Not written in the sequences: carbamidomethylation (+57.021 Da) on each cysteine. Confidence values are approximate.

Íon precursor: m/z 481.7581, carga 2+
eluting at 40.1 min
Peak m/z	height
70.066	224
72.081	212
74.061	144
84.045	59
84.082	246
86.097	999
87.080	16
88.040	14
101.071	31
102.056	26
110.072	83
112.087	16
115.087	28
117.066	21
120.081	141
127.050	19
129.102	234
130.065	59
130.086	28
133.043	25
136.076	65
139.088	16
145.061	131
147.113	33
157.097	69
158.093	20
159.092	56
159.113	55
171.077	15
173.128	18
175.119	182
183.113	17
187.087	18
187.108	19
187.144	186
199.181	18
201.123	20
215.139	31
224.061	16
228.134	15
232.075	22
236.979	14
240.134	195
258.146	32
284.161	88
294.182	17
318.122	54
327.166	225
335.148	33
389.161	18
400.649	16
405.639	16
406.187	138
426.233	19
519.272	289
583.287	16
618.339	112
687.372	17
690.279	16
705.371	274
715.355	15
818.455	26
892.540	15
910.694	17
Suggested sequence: [+43.0058]-TLSVLACR (secure, 99%)
Modifications: carbamylation on the N-terminus; Theoretical neutral mass: 961.5015 Da; Explained intensity: 62%; Backbone bonds with an ion: 7 of 7; Species: Homo sapiens; Order taken from the database: none
Ions assigned:
Imm-V: 72.08
Imm-T: 74.06
Imm-L/I: 86.10
Imm-R-NH3: 112.09
a1: 117.07
Imm-C(cam): 133.04
b1: 145.06
y1-NH3: 158.09
internal SV-CO: 159.11
internal LS-CO: 173.13
y1: 175.12
internal LS-H2O: 183.11
internal SV: 187.11
internal LS: 201.12
internal AC: 232.08
b2-H2O: 240.13
b2: 258.15
y2-NH3: 318.12
b3-H2O: 327.17
y2: 335.15
y3-NH3: 389.16
y3: 406.19
b4-H2O: 426.23
y4: 519.27
y5: 618.34
y6: 705.37
y7: 818.46

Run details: Organism(s): Homo sapiens. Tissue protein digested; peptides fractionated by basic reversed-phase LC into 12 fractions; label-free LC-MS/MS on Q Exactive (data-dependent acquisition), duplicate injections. Experimental condition: material: lung tissue; clinical group: lung squamous cell carcinoma tumor; method: label-free LC-MS/MS, Q Exactive, basic reversed-phase fractionation; fraction: bRPLC fraction 07. Digestion: trypsin. Fragmentation was carried out by HCD.